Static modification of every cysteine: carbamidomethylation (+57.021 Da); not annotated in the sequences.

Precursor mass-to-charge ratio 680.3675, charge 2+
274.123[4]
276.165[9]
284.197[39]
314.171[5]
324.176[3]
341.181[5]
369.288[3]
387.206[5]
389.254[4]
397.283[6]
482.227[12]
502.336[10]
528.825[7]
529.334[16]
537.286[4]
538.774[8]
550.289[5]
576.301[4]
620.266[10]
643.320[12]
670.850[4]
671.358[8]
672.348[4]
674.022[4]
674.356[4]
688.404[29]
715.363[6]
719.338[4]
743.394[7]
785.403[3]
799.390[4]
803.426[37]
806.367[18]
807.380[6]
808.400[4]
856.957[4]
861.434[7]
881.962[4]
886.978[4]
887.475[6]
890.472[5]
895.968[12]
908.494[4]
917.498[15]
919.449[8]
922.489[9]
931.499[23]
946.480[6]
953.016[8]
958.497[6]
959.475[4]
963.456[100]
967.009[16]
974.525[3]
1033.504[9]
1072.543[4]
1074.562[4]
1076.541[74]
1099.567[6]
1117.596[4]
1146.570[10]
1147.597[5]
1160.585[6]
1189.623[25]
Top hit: AVILCDGELITR
Confidence in the match: firm, 99%
Intensity explained: 54%
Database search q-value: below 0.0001
Neutral mass: 1358.720 Da
Residues the ladder does not order: A1-V2, G7-E8, T11-R12
Peak identities:
274.123[4] LC internal
276.165[9] y2
284.197[39] b3
314.171[5] ?
324.176[3] ?
341.181[5] ?
369.288[3] a4
387.206[5] ILC internal
389.254[4] y3
397.283[6] b4
482.227[12] y8++
502.336[10] y4
528.825[7] ?
529.334[16] ?
537.286[4] ?
538.774[8] y9++
550.289[5] ?
576.301[4] ?
620.266[10] ?
643.320[12] ?
670.850[4] ?
671.358[8] prec-H2O++
672.348[4] b6
674.022[4] ?
674.356[4] ?
688.404[29] y6
715.363[6] ?
719.338[4] ?
743.394[7] ?
785.403[3] y7-H2O
799.390[4] ?
803.426[37] y7
806.367[18] ?
807.380[6] ?
808.400[4] ?
856.957[4] ?
861.434[7] ?
881.962[4] ?
886.978[4] ?
887.475[6] ?
890.472[5] ?
895.968[12] ?
908.494[4] ?
917.498[15] ?
919.449[8] ?
922.489[9] ?
931.499[23] ?
946.480[6] ?
953.016[8] ?
958.497[6] ?
959.475[4] ?
963.456[100] y8
967.009[16] ?
974.525[3] ?
1033.504[9] ?
1072.543[4] ?
1074.562[4] ?
1076.541[74] y9
1099.567[6] ?
1117.596[4] ?
1146.570[10] ?
1147.597[5] ?
1160.585[6] ?
1189.623[25] y10

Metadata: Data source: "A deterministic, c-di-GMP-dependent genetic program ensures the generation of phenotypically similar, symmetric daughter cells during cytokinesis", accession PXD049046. The biological material was derived from Myxococcus xanthus. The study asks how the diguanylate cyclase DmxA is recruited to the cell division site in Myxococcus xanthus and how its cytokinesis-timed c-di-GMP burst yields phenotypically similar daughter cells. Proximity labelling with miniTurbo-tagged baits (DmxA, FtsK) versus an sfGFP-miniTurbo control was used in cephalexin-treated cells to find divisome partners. Sample conditions: material: cells; treatment: biotin 100 µM and cephalexin 35 µg/ml; time: 4 h; medium: 1% CTT liquid medium; extract: streptavidin enrichment of biotinylated proteins, on-bead tryptic digest. Digestion of the proteins employed trypsin. MS instrument: Orbitrap Exploris 480 | fragmentation: HCD.